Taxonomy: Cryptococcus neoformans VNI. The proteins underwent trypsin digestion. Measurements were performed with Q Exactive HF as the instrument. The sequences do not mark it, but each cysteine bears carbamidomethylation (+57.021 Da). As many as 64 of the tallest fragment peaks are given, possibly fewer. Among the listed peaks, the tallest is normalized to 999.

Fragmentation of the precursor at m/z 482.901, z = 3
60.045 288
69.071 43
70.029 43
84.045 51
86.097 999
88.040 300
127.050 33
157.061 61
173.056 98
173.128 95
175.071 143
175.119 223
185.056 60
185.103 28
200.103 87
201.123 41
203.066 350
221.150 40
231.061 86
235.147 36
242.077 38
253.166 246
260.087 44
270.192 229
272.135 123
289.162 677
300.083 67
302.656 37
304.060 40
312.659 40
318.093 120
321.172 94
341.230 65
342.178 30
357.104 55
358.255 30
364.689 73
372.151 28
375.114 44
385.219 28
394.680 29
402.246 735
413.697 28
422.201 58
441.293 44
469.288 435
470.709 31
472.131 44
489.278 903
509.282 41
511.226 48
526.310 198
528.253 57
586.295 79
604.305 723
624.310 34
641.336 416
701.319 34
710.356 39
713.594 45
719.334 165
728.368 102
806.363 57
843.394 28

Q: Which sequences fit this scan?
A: IRAQGDSDDSINR [99%]

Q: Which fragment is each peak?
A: 60.045 (Imm-S) | 84.045 (Imm-Q-NH3) | 86.097 (Imm-L/I) | 88.040 (Imm-D) | 173.056 (internal-GD) | 173.128 (internal-SI-CO) | 175.071 (internal-DS-CO) | 175.119 (y(1)) | 185.056 (internal-DS-H2O) | 200.103 (internal-AQ) | 201.123 (internal-SI) | 203.066 (internal-DS) | 231.061 (internal-DD) | 235.147 (b(4)++) | 242.077 (internal-GDS-H2O) | 253.166 (b(2)-NH3) | 260.087 (internal-GDS) | 270.192 (b(2)) | 272.135 (y(2)-NH3) | 289.162 (y(2)) | 300.083 (internal-DSD-H2O) | 302.656 (y(5)++) | 312.659 (b(6)-NH3++) | 318.093 (internal-DSD) | 321.172 (b(6)++) | 341.230 (b(3)) | 364.689 (b(7)++) | 372.151 (internal-AQGD) | 375.114 (internal-GDSD) | 385.219 (y(3)-NH3) | 394.680 (y(7)-H2O++) | 402.246 (y(3)) | 422.201 (b(8)++) | 441.293 (a(4)) | 469.288 (b(4)) | 470.709 (b(9)-H2O++) | 489.278 (y(4)) | 509.282 (b(5)-NH3) | 526.310 (b(5)) | 586.295 (y(5)-H2O) | 604.305 (y(5)) | 624.310 (b(6)-NH3) | 641.336 (b(6)) | 701.319 (y(6)-H2O) | 710.356 (b(7)-H2O) | 719.334 (y(6)) | 728.368 (b(7)) | 806.363 (y(7)) | 843.394 (b(8))

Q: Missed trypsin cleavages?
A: It contains 1, located after R2.

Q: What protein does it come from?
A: 40S ribosomal protein S21 (CNAG_01300, J9VK51), residues 59 to 71.

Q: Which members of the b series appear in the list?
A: b2, b3, b4, b5, b6, b7 and b8.